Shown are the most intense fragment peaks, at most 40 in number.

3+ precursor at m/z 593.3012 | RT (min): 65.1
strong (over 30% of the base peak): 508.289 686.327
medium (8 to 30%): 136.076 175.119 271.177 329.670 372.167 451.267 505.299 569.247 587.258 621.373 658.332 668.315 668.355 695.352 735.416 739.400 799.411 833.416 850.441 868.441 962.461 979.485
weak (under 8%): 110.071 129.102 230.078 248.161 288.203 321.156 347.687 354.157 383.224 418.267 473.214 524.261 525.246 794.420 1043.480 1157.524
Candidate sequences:
#1 SFHTNVLEDNIGYLR (99%)
PTMs: none
Calculated mass: 1776.8795 Da
Precursor error: +1.3 ppm
Bonds covered: 12 of 14
Source protein: Retinol-binding protein 3 (RBP3, P10745)
Location: 1032-1046
Order taken from the database: S1-H3
Identified fragments: 110.071 = Imm-H, 136.076 = Imm-Y, 175.119 = y1, 230.078 = DN internal, 271.177 = y2-17, 288.203 = y2, 354.157 = b3-18, 372.167 = b3, 451.267 = y3, 473.214 = b4, 508.289 = y4, 569.247 = b5-18, 587.258 = b5, 621.373 = y5, 658.332 = a6, 668.315 = b6-18, 686.327 = b6, 695.352 = y12-17^2+, 735.416 = y6, 799.411 = b7, 833.416 = y7-17, 850.441 = y7, 962.461 = y8-17, 979.485 = y8, 1043.480 = b9, 1157.524 = b10

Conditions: This one is from Homo sapiens. Experimental condition: clinical group: histologically normal; time: adult; material: retina; extract: SDS-PAGE gel protein fractionation; method: gel fractionation, LTQ Orbitrap Elite; fraction: 05. Fragmentation: HCD.